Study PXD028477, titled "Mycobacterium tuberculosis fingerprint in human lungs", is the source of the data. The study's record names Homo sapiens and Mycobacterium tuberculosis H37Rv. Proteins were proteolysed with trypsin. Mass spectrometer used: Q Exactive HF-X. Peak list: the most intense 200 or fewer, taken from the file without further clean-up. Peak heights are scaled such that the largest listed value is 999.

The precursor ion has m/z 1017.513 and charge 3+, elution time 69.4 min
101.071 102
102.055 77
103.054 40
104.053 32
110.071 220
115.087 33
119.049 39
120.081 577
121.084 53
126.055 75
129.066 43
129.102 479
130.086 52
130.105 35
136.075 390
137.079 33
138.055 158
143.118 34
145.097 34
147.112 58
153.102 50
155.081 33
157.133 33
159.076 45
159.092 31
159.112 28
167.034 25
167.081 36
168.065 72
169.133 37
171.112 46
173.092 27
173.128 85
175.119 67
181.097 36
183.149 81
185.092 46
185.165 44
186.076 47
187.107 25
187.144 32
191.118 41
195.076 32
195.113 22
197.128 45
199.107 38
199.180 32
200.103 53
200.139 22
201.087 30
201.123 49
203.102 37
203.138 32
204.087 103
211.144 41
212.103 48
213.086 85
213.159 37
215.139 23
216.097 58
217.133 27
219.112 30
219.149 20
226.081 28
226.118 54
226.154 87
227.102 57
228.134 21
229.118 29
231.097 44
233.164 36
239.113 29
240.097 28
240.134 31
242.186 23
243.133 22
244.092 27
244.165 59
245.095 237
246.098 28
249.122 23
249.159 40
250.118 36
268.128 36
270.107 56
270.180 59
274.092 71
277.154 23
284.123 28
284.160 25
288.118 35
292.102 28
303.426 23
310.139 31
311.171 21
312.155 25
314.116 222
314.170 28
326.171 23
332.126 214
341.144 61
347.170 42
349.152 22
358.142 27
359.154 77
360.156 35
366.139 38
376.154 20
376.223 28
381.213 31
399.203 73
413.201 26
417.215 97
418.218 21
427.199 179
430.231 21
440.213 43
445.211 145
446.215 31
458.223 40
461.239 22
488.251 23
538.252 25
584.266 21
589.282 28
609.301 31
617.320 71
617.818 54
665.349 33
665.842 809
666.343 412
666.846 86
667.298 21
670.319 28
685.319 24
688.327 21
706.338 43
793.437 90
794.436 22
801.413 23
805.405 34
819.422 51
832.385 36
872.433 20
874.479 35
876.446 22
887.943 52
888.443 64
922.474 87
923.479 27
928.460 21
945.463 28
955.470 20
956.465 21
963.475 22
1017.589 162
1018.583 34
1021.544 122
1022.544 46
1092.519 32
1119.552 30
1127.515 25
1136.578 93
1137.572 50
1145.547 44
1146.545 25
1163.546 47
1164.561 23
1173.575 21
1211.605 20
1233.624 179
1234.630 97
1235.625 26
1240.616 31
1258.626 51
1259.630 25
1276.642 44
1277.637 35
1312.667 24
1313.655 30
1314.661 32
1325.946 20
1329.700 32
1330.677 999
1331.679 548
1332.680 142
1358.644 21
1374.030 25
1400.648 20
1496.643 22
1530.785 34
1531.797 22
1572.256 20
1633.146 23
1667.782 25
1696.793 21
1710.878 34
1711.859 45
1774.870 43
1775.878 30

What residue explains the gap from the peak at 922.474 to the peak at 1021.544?
With a residue mass of 99.068, valine (V) matches the gap of 99.070.

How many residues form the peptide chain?
Residue count: 28.

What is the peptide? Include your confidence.
GTEAVGSTFLEAIPM[+15.9949]SLPPDVEFNRPFL [95%]

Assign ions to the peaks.
* 376.223 = y3
* 793.437 = y6
* 922.474 = y7
* 1021.544 = y8
* 1136.578 = y9
* 1233.624 = y10
* 617.320 = y10^2
* 1330.677 = y11
* 665.842 = y11^2
* 1530.785 = y13
* 1774.870 = y15
* 887.943 = y15^2
* 159.076 = b2
* 288.118 = b3
* 359.154 = b4
* 458.223 = b5
* 963.475 = b10
* 1092.519 = b11
* 1163.546 = b12
* 1276.642 = b13
* 1119.552 = y9-NH3
* 1312.667 = y11-H2O
* 1313.655 = y11-NH3
* 1710.878 = y15-CH4SO
* 270.107 = b3-H2O
* 341.144 = b4-H2O
* 440.213 = b5-H2O
* 584.266 = b7-H2O
* 685.319 = b8-H2O
* 832.385 = b9-H2O
* 945.463 = b10-H2O
* 1145.547 = b12-H2O
* 1258.626 = b13-H2O
* 430.231 = a5
* 143.118 = AV-CO internal
* 171.112 = AV internal
* 173.092 = EA-CO internal
* 173.128 = SL-CO internal
* 183.149 = IP-CO internal
* 185.092 = PD-CO internal
* 195.113 = PP internal
* 201.087 = EA internal
* 201.123 = SL internal
* 203.102 = TE-CO internal
* 211.144 = IP internal
* 213.086 = PD internal
* 215.139 = LE-CO internal
* 228.134 = AVG internal
* 229.118 = VE internal
* 231.097 = TE internal
* 243.133 = LE internal
* 245.095 = PM[+15.9949] internal
* 249.122 = TF internal
* 310.139 = PPD internal
* 312.155 = PDV internal
* 314.116 = PM[+15.9949]S-H2O internal
* 314.170 = LEA internal
* 332.126 = PM[+15.9949]S internal
* 418.218 = FNR internal
* 445.211 = IPM[+15.9949]S internal
* 461.239 = FLEA internal
* 538.252 = PPDVE internal
* 102.055 = imm. E
* 104.053 = imm. M
* 120.081 = imm. F
* 121.084 = imm. F 13C
* 246.098 = PM[+15.9949] internal 13C
* 360.156 = b4 13C
* 446.215 = IPM[+15.9949]S internal 13C
* 617.818 = y10^2 13C
* 666.343 = y11^2 13C
* 666.846 = y11^2 13C2
* 794.436 = y6 13C
* 888.443 = y15^2 13C
* 923.479 = y7 13C
* 1022.544 = y8 13C
* 1137.572 = y9 13C
* 1146.545 = b12-H2O 13C
* 1234.630 = y10 13C
* 1235.625 = y10 13C2
* 1259.630 = b13-H2O 13C
* 1277.637 = b13 13C
* 1314.661 = y11-NH3 13C
* 1331.679 = y11 13C
* 1332.680 = y11 13C2
* 1531.797 = y13 13C
* 1775.878 = y15 13C

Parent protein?
Alpha-1-antiproteinase (SERPINA1, P34955, Bos taurus), residues 366 to 393.

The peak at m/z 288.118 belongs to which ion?
m/z 288.118 is assigned as b3, that is, the first 3 residues (GTE), charge 1+.